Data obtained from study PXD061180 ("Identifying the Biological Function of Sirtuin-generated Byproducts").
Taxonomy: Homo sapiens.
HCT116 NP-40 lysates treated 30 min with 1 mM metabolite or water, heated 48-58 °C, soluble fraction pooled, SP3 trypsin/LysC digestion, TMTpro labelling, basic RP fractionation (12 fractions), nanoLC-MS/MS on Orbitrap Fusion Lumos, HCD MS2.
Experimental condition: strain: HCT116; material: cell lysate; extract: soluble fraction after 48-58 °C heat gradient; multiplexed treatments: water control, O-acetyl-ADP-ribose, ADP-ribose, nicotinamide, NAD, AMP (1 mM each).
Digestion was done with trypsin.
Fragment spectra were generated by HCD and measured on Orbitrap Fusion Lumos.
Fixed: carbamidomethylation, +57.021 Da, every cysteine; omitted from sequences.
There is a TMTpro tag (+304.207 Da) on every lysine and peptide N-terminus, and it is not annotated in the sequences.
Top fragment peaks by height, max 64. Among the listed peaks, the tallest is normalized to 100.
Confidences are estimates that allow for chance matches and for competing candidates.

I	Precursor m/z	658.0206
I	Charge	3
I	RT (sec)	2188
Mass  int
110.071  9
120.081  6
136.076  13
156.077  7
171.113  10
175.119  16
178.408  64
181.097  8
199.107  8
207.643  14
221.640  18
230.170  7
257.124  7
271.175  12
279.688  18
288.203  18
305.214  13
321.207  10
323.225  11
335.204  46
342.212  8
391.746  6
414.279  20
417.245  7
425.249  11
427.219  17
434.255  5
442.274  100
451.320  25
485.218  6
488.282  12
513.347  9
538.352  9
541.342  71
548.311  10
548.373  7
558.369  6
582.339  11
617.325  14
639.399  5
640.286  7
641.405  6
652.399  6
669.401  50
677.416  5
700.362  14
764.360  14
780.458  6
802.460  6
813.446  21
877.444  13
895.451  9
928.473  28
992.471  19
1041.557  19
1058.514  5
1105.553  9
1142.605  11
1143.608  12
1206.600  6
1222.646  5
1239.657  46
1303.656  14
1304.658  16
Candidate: HVQPTLDLM[Oxidation]EAELR
Confidence: confident
Mods: oxidation on M9
Calculated mass: 1971.0420 Da
Bond coverage: 13 of 13
Measured neutral mass: 1971.040 Da
Peak identities: 110.071 is immonium H, 171.113 is int(PT-CO), 175.119 is y1, 181.097 is int(PT-H2O), 199.107 is int(PT), 221.640 is b1 2+, 271.175 is b2 2+, 288.203 is y2, 305.214 is whole tag, 335.204 is b3 2+, 414.279 is a1, 417.245 is y3, 425.249 is b5-H2O 2+, 427.219 is int(PTLD), 434.255 is b5 2+, 442.274 is b1, 488.282 is y4, 513.347 is a2, 541.342 is b2, 548.311 is b7 2+, 617.325 is y5, 641.405 is a3, 669.401 is b3, 700.362 is y6-CH4SO, 764.360 is y6, 813.446 is y7-CH4SO, 877.444 is y7, 928.473 is y8-CH4SO, 992.471 is y8, 1041.557 is y9-CH4SO, 1105.553 is y9, 1142.605 is y10-CH4SO, 1143.608 is y10-CH4SO iso1, 1206.600 is y10, 1239.657 is y11-CH4SO, 1303.656 is y11, 1304.658 is y11 iso1